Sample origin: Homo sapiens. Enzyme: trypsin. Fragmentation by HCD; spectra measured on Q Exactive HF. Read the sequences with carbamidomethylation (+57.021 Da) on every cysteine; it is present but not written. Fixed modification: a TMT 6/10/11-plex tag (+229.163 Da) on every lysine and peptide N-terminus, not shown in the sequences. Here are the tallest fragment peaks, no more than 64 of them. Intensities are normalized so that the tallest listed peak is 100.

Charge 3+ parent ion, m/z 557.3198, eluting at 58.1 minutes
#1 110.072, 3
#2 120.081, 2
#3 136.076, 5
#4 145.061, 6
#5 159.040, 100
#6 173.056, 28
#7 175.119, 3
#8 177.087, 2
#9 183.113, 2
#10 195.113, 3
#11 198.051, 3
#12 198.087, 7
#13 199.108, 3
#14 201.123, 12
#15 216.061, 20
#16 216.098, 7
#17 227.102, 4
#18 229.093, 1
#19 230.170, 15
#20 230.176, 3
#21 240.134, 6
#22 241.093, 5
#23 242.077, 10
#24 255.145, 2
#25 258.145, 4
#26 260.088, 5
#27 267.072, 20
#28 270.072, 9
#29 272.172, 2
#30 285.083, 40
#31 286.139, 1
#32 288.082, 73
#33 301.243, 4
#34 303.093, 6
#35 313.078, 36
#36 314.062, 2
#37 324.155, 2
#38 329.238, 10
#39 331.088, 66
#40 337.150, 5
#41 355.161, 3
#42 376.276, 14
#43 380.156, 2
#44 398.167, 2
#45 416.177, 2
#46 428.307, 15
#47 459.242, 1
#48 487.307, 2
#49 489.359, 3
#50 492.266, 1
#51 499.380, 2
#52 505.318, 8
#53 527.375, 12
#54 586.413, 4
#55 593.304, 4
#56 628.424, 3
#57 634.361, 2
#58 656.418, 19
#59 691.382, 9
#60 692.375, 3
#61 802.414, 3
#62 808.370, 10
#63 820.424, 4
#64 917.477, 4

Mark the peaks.
y1 376.276, y2 505.318, y3 634.361, y4 691.382, y5 820.424, y6 917.477, y6^2 459.242, b1 329.238, b2 428.307, b3 527.375, b4 656.418, y2-H2O 487.307, y5-H2O 802.414, a1 301.243, a3 499.380, a4 628.424, intact tag 230.170

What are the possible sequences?
VVVEPPEGEEK
Probability: 99%
Alternatives: none found